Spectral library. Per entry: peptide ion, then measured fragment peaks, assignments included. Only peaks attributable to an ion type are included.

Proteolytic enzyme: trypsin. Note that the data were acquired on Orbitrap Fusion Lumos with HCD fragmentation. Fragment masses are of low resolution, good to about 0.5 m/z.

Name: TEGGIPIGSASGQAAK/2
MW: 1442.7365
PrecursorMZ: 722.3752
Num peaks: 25
200.19 3 y2-H2O
203.19 5 a2
231.14 8 b2
288.15 3 b3
327.25 6 b4-H2O
345.23 22 b4
430.34 18 a5
440.29 8 b5-H2O
441.26 2 b5-H2O isotope
458.31 8 b5
459.29 1 b5 isotope
474.36 3 y5
493.97 16 y11^2
561.38 5 y6
632.44 4 y7
719.47 3 y8
776.47 24 y9
777.44 7 y9 isotope
889.55 6 y10
890.52 2 y10 isotope
968.57 4 y11-H2O
986.63 100 y11
987.52 46 y11 isotope
1213.73 4 y14
1214.70 2 y14 isotope
P(correct): 99%

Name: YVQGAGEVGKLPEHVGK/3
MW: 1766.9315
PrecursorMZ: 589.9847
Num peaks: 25
186.13 10 y2-H2O
204.14 11 y2
235.14 100 a2
263.11 23 b2
303.23 13 y3
391.29 13 b3
440.33 22 y4
483.00 7 y9^2
495.33 6 b10^2
532.49 9 y10^2
625.57 18 y12^2
661.16 12 y13^2
666.42 51 y6
667.42 21 y6 isotope
689.61 88 y14^2
753.70 76 y15^2
761.51 9 y7-H2O
779.48 16 y7
780.49 7 y7 isotope
803.21 21 y16^2
811.42 16 b16^2
964.59 31 y9
965.56 20 y9 isotope
1063.71 15 y10
1064.68 5 y10 isotope
P(correct): 99%

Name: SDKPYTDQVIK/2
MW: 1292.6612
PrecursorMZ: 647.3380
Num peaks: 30
203.10 2 b2
260.23 7 y2
313.19 6 b3-H2O
331.26 3 b3
359.31 2 y3
428.33 2 b4
470.36 3 y4-NH3
482.43 9 y8^2
487.41 7 y4
488.36 1 y4 isotope
546.50 19 y9^2
602.43 4 y5
686.35 2 y6-NH3
703.50 9 y6
789.44 2 b7-H2O
807.39 4 b7
808.42 1 b7 isotope
866.49 13 y7
867.47 4 y7 isotope
935.46 6 b8
936.49 2 b8 isotope
945.57 4 y8-H2O
963.59 100 y8
964.52 44 y8 isotope
1017.42 2 b9-NH3
1034.53 7 b9
1035.48 3 b9 isotope
1091.66 2 y9
1147.65 2 b10
1148.62 1 b10 isotope
P(correct): 99%